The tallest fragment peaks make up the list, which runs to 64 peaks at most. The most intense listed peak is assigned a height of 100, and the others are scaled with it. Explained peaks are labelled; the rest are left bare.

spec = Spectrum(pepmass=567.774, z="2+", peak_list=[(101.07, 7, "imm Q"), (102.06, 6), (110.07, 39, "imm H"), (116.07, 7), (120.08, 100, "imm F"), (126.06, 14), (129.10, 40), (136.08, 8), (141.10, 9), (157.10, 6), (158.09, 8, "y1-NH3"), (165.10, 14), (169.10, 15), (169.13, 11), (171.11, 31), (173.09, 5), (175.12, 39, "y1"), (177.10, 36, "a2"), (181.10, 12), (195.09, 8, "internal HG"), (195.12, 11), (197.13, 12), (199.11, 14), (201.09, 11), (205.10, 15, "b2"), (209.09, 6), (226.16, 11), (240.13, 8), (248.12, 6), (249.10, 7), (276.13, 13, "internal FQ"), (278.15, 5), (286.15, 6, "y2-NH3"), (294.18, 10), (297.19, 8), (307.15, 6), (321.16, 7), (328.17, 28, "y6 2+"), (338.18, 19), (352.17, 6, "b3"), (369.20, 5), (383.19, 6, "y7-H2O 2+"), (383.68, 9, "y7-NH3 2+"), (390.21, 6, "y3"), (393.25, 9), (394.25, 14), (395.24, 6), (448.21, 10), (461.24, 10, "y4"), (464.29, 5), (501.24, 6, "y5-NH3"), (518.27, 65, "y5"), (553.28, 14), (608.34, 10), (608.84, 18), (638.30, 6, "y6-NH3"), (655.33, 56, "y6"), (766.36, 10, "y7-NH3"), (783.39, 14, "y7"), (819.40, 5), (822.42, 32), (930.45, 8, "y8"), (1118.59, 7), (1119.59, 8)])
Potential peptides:
#1 GFFQHGASQR (99%)
Mods: none; Formula: C50H71N17O14; Theoretical neutral mass: 1133.5366 Da; Explained intensity: 52%; Protein match: S-formylglutathione hydrolase (NCU00173, Q7RXB4); Protein positions: 140-149; Protein's organism: Neurospora crassa; Residues the ladder does not order: G1-F2, S8-Q9

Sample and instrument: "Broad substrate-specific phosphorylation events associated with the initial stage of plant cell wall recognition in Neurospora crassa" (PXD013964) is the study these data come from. Material from Neurospora crassa was analysed. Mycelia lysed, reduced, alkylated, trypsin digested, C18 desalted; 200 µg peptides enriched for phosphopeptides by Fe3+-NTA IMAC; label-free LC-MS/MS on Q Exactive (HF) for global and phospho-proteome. Conditions of this sample: strain: FGSC 2489; genotype: wild type; medium: Vogel's salts, pre-grown on 2% sucrose; treatment: cellobiose; dose: 0.5%; time: 2 minute. Digestion: trypsin.